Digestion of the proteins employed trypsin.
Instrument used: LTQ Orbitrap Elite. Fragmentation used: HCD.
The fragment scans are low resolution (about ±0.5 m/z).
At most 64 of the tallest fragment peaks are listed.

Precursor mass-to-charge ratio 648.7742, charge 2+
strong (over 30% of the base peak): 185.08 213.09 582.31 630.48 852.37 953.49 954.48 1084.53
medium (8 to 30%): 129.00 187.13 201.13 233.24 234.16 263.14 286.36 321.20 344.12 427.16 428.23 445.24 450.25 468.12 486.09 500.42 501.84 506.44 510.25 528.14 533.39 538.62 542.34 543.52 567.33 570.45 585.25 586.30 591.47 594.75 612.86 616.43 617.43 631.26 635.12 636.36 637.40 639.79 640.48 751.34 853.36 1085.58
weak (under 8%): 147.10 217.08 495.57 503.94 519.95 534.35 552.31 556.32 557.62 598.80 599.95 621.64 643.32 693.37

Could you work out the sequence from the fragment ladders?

The neutral mass of the precursor (m/z 648.7742, 2+) is 1295.534 Da.

y ions read from the C-terminal end; the starting point is water plus a proton (19.018):
y1 147.10: +128.08 = K/Q
y2 234.16: +87.06 = S
y3 321.20: +87.04 = S
y4 450.25: +129.05 = E
y5 636.36: +186.11 = W
y6 751.34: +114.98 = D
y7 852.37: +101.03 = T
y8 953.49: +101.12 = T
y9 1084.53: +131.04 = M
Final y -> MH+: 212.01 = perhaps D + P, or L/I + V (order unknown)

b-ion series, N-terminus onward, starting at 1.007 (a proton):
b2 213.09: +212.08 = perhaps D + P, or L/I + V (order unknown)
b3 344.12: +131.03 = M
b4 445.24: +101.12 = T

From these steps alone: [212.08]MTTDWESS(K/Q).

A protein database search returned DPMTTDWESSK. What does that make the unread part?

- DP: calculated 212.080, observed 212.08
Peptide mass: 1295.534 Da (calculated).

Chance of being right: 0.99
Ions assigned: y1 147.10, a2 185.08, b2 213.09, y2-NH3 217.08, y2 234.16, y3 321.20, b3 344.12, b4-H2O 427.16, b4 445.24, y4 450.25, b5-H2O 528.14, y10-H2O++ 582.31, y10++ 591.47, y5 636.36, y5 M+1 637.40, parent-H2O++ 639.79, b6-H2O 643.32, y6 751.34, y7 852.37, y7 M+1 853.36, y8 953.49, y8 M+1 954.48, y9 1084.53, y9 M+1 1085.58